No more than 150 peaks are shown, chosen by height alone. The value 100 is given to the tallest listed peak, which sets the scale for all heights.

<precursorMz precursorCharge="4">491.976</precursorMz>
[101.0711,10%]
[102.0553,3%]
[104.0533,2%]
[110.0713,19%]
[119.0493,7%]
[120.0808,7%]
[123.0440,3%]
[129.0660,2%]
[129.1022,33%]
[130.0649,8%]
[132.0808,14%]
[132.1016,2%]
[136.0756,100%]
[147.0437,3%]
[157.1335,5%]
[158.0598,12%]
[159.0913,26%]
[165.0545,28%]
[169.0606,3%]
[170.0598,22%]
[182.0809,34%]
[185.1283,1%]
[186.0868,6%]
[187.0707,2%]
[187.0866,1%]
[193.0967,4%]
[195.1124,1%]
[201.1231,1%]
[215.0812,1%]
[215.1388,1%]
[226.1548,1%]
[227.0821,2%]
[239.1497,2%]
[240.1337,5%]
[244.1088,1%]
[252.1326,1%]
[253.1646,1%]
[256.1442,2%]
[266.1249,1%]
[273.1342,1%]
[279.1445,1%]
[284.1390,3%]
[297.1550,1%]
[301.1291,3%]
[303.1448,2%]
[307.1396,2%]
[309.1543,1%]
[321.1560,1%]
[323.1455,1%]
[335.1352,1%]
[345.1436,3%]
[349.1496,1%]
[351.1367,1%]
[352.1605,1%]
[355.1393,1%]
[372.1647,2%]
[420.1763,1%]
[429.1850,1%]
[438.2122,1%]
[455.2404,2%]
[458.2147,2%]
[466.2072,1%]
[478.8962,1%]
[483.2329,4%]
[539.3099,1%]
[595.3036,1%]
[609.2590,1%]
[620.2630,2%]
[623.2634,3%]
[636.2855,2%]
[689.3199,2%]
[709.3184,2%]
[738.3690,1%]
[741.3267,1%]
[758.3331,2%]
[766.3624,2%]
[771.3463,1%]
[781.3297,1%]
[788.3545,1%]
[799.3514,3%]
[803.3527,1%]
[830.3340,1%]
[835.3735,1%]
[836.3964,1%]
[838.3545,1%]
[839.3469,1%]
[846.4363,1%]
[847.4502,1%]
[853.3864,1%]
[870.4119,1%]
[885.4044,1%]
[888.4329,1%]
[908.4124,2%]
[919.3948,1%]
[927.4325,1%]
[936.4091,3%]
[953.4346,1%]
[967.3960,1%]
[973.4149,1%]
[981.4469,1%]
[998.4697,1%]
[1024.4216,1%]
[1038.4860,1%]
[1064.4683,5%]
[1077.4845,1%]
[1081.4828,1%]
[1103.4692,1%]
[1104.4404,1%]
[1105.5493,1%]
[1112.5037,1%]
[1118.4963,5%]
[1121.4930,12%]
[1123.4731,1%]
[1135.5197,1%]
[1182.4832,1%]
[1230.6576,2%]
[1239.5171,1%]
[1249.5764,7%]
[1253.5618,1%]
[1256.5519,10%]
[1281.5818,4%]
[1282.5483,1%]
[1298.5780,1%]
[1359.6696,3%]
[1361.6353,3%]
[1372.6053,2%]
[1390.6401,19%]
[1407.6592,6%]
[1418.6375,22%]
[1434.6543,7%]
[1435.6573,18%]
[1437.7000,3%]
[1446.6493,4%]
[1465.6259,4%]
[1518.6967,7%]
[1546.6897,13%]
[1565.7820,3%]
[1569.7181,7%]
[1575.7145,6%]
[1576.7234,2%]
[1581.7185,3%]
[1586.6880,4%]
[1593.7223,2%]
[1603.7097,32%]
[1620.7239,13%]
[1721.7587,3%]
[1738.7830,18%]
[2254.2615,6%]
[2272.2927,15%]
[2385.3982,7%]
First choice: WGQKPWSQHYHQGYY (prob. 99%)
PTMs: none; Organism: Mus musculus; Precursor neutral mass: 1963.875 Da; Residues whose order the peaks leave open: W1-G2, P5-W6, Q12-G13
Annotation:
ion	m/z
y1	182.0809
y2	345.1436
y6	830.3340
y7	967.3960
y7^3+	323.1455
y9	1182.4832
y11	1465.6259
y12	1593.7223
y13	1721.7587
b2	244.1088
b3	372.1647
b7	870.4119
b8	998.4697
b9	1135.5197
b10	1298.5780
b11	1435.6573
b13	1620.7239
y12-H2O	1575.7145
y12-H2O^2+	788.3545
b3-NH3	355.1393
b4-NH3	483.2329
b6-NH3	766.3624
b7-NH3	853.3864
b8-NH3	981.4469
b9-NH3	1118.4963
b10-NH3	1281.5818
b11-NH3	1418.6375
b11-H2O^2+	709.3184
b12-NH3	1546.6897
b13-NH3	1603.7097
a11	1407.6592
internal GQ	186.0868
internal KP	226.1548
internal PW-CO	256.1442
internal QH	266.1249
internal HY-CO	273.1342
internal PW	284.1390
internal HY	301.1291
internal QGY	349.1496
internal QHY	429.1850
internal PWSQH	636.2855
internal PWSQHY	799.3514
imm Q	101.0711
imm H	110.0713
imm Y	136.0756
imm W	159.0913
y12-H2O isotope	1576.7234

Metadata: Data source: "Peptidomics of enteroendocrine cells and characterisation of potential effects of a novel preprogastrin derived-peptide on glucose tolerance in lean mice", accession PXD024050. In terms of species, the sample is from Mus musculus. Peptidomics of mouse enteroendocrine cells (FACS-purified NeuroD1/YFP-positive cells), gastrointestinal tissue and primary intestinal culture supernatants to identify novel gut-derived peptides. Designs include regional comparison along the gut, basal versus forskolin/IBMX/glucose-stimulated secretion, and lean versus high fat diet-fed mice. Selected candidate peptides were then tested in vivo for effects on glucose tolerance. Digestion: none; peptides measured without protease treatment. The instrument used was Q Exactive.